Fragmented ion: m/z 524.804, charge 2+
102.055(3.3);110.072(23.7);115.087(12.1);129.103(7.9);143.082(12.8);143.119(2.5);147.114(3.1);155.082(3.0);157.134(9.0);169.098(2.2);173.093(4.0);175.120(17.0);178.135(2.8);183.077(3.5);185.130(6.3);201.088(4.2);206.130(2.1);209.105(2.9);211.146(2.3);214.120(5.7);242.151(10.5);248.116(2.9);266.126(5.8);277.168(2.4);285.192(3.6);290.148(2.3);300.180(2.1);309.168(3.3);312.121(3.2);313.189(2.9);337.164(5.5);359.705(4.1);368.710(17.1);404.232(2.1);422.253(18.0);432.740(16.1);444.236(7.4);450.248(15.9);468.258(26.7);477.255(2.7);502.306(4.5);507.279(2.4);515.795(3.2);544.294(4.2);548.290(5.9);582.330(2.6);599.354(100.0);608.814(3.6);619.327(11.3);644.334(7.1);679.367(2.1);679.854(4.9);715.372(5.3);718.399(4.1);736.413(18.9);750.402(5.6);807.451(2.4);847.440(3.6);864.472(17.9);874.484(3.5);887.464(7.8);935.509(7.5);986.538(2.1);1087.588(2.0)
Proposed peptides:
1) LAGAHPLVDR: firm
Modifications: none; Formula: C46H77N15O13; Theoretical neutral mass: 1047.5825 Da; Share of listed intensity explained: 70%; Bonds covered: 8 of 9; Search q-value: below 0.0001; Stretches of unproven order: L7-V8
Annotation:
110.072,Imm-H
157.134,a2
175.120,y1
185.130,b2
209.105,AH internal
211.146,PL internal
242.151,b3
266.126,GAH internal
285.192,a4
290.148,y2
300.180,y5^2
313.189,b4
337.164,AGAH internal
359.705,y6-H2O^2
368.710,y6^2
404.232,y7^2
422.253,a5
432.740,y8^2
450.248,b5
468.258,y9^2
502.306,y4
515.795,parent-H2O^2
582.330,y5-NH3
599.354,y5
718.399,y6-H2O
736.413,y6
807.451,y7
847.440,y8-NH3
864.472,y8
874.484,b9
935.509,y9

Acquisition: Experimental condition: material: cells; genotype: wild type; treatment: electron donor: methanol; dose: 20 mM; medium: sulfate basal medium with cobalt and vitamin B12; time: mid-exponential phase. The peptides come from proteins digested with trypsin. Acquisition details: instrument Orbitrap Exploris 480, fragmentation HCD.